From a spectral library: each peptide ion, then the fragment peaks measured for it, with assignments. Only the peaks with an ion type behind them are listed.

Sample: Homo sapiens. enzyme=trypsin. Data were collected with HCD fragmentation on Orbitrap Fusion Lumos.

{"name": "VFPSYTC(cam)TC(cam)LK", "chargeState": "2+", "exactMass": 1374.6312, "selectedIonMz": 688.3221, "moz": [120.08,129.10,130.09,133.04,136.08,147.11,157.10,167.08,185.09,217.13,219.15,245.13,247.14,260.20,262.09,330.15,348.16,420.23,449.20,473.21,507.72,521.28,556.25,565.26,609.23,638.79,681.31,710.28,782.35,927.40,945.42,1014.44,1032.45,1111.49,1129.50], "height": [272,38,25,16,78,64,120,44,209,14,460,14,117,27,17,73,44,63,33,17,26,86,111,1000,15,62,164,14,333,18,391,59,545,43,612], "ann": ["immonium F","y1-18","y1-17","immonium C(cam)","immonium Y","y1","int PS-28","int PS-18","int PS","int FP-28","a2","int FP","b2","y2","int TC(cam)","int PSY-18","int PSY","y3","int PSYT","y7(2+)","y8-18(2+)","y4","y9-18(2+)","y9(2+)","int PSYTC(cam)","y10(2+)","y5","int PSYTC(cam)T","y6","y7-18","y7","y8-18","y8","y9-18","y9"]}
Match confidence: secure

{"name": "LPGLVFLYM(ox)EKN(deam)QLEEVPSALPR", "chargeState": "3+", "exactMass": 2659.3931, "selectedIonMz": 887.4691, "moz": [120.08,136.08,155.08,175.12,183.15,211.14,216.10,240.17,244.09,255.14,261.16,268.17,272.17,320.69,353.25,367.23,381.25,385.26,452.32,480.32,514.30,543.33,568.24,599.39,627.39,640.38,711.87,739.45,741.40,775.90,805.92,849.78,866.14,868.49,879.44,903.54,928.97,960.97,979.52,985.52,997.53,1017.52,1050.57,1059.05,1091.05,1108.59,1110.62,1140.58,1193.64,1220.66,1221.66,1225.64,1238.67,1274.15,1307.71,1335.69,1336.68,1353.70,1481.80], "height": [62,64,98,39,101,58,30,34,49,27,31,358,94,64,166,239,132,31,99,138,116,45,48,66,144,1000,40,175,46,28,33,77,27,248,83,37,71,152,25,53,287,104,39,145,283,85,233,165,77,25,39,108,176,38,43,27,30,307,43], "ann": ["immonium F","immonium Y","int PG","y1","a2","b2","int N(deam)Q-28","a3","int N(deam)Q","y2-17","int FL","b3","y2","y6(2+)","a4","int PGLV","b4","y3","a5","b5","int PGLVF","y5","int YM(ox)EK","a6","b6","y6","b12(2+)","y7","y13(2+)","b13(2+)","y14(2+)","y22(3+)","precursor-64(3+)","y8","y15(2+)","b8","y16-64(2+)","y16(2+)","y9-18","y17-64(2+)","y9","y17(2+)","b9","y18-64(2+)","y18(2+)","y19-64(2+)","y10","y19(2+)","y21-64(2+)","y11-18","y11-17","y21(2+)","y11","y22(2+)","b11","y12-18","y12-17","y12","y13"]}
Match confidence: secure